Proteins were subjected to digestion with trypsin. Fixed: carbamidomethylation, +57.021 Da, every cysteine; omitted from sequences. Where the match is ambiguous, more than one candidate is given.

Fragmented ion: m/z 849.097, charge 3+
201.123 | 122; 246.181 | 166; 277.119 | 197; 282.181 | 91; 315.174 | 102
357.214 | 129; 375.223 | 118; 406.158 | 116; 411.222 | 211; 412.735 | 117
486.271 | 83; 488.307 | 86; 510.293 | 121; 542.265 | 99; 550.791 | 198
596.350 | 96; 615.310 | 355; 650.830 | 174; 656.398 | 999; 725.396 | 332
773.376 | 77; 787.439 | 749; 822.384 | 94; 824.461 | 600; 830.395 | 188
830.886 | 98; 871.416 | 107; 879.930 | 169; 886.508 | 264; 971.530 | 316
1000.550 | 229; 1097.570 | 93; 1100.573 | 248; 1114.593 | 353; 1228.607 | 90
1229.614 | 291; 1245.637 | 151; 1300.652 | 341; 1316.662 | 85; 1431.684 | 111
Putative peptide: TGRPALEVFEEAMNNVMPALEVK
Reliability: 0.99
Alternative assignments: n/a
Modified residues: none | Bond coverage: 16 of 22 | Observed mass: 2544.269 Da | Residues the ladder does not order: T1-R3, P4-L6, P18-A19, V22-K23
Fragment ions:
y2: 246.18
internal FE: 277.12
internal PAL: 282.18
b3: 315.17
y3-H2O: 357.21
y3: 375.22
internal FEE: 406.16
internal PALE: 411.22
b8++: 412.74
b9++: 486.27
y4: 488.31
internal PALEV: 510.29
b10++: 550.79
b6: 596.35
b11++: 615.31
b12++: 650.83
y6: 656.40
b7: 725.40
b14++: 773.38
y7: 787.44
b8: 824.46
b15++: 830.40
b16-NH3++: 871.42
b16++: 879.93
y8: 886.51
b9: 971.53
y9: 1000.55
y10-NH3: 1097.57
b10: 1100.57
y10: 1114.59
y11-NH3: 1228.61
b11: 1229.61
y11: 1245.64
b12: 1300.65
y12: 1316.66
b13: 1431.68